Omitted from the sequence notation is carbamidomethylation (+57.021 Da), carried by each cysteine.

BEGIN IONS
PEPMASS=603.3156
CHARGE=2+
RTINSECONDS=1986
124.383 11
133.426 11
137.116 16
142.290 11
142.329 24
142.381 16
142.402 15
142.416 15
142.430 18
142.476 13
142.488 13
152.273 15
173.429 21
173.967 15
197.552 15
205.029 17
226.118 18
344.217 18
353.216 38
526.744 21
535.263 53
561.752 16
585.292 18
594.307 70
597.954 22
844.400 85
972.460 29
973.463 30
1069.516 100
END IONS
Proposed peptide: K(+8)PQSSSTEPAR(+10) (85%) or another sequence or form (15%)
Modifications: a heavy SILAC label on K1 and a heavy SILAC label on R11
Explained intensity: 60%
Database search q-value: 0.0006
Protein: Hepatoma-derived growth factor-related protein 2 (HDGFL2, Q7Z4V5)
Location: 415-425
Organism: Homo sapiens
Measured neutral mass: 1204.617 Da
Fragment matches:
353.216  y3
844.400  y8
972.460  y9
1069.516  y10
535.263  y10^2+
526.744  y10-NH3^2+
344.217  b3-H2O
594.307  prec-H2O^2+
226.118  int(PQ)
973.463  y9 M+1

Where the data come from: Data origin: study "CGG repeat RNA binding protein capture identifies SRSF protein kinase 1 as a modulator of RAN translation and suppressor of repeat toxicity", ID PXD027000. The sample under study is from Homo sapiens. Sample conditions: strain: HEK293T; material: cells; extract: FLAG pull-down of PP7-tagged RNA. enzyme=trypsin. Acquisition details: instrument Orbitrap Fusion, fragmentation HCD.